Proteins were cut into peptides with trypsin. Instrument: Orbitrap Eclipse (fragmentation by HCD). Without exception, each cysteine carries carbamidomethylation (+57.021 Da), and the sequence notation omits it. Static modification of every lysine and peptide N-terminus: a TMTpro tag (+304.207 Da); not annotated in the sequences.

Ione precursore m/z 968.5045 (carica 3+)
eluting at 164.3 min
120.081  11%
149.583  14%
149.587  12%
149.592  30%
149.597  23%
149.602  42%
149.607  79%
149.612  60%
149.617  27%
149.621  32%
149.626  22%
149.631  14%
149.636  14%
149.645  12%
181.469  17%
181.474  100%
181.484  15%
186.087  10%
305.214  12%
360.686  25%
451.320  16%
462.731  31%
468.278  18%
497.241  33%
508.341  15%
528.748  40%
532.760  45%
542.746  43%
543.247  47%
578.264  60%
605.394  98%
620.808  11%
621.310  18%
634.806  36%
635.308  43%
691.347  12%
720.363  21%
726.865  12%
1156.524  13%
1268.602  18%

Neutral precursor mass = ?
The expression (m/z − 1.00728) × 3 evaluates to 2902.492 Da.

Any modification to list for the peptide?
No modification to report.

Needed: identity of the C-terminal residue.
K = lysine.

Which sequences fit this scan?
YHDFGCALLANLFASEGQPGK - very high

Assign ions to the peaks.
605.39 = y3 | 578.26 = b7^2 | 543.25 = b6^2 13C | 542.75 = b6^2 | 635.31 = b8^2 13C | 634.81 = b8^2 | 462.73 = b5^2 | 360.69 = b3^2 | 720.36 = b3 | 1268.60 = b8 | 468.28 = b1 | 451.32 = y1 | 508.34 = y2 | 726.87 = b10^2 | 305.21 = intact tag | 691.35 = b9^2 | 120.08 = imm F

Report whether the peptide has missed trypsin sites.
The peptide contains none.